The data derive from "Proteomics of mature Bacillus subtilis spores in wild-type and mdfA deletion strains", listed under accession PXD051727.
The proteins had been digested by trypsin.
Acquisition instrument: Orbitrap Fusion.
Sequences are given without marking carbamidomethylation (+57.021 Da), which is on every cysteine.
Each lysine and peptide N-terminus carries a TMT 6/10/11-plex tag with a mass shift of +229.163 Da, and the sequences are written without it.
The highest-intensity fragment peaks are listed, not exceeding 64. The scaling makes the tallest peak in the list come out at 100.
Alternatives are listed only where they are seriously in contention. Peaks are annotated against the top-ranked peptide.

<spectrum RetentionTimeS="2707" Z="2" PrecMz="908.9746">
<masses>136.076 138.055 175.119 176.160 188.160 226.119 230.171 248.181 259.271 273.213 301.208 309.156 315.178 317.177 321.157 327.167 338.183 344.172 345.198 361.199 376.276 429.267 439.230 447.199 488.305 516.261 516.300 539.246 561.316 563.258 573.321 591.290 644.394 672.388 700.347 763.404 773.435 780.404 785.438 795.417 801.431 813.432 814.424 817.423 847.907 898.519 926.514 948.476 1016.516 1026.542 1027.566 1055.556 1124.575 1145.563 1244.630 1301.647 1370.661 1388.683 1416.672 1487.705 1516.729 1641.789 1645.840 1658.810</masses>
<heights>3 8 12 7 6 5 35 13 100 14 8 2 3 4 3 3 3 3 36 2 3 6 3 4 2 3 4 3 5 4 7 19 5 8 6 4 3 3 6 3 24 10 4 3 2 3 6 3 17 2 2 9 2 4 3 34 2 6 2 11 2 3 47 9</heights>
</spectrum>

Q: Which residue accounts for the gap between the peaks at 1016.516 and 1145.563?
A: Delta = 129.047; match: glutamate (E) (residue mass 129.043).

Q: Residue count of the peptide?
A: It contains 14 residues.

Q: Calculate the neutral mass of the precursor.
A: 1815.935 Da [(m/z − 1.00728) × 2].

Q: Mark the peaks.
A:
175.119  y1 +R
361.199  y2 +W
561.316  y4 +TV
1016.516  y8
1145.563  y9 +E
1244.630  y10 +V
1301.647  y11 +G
1388.683  y12 +S
1516.729  y13 +Q
301.208  b1 +A
429.267  b2 +Q
516.300  b3 +S
573.321  b4 +G
672.388  b5 +V
801.431  b6 +E
1026.542  b8 +PQ
344.172  y2-NH3
1370.661  y12-H2O
273.213  a1
488.305  a3
644.394  a5
773.435  a6
309.156  internal PQT-H2O
327.167  internal PQT
230.171  whole tag

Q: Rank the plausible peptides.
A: AQSGVEPQTETVWR (secure, 99%)

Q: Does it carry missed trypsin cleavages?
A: None were missed.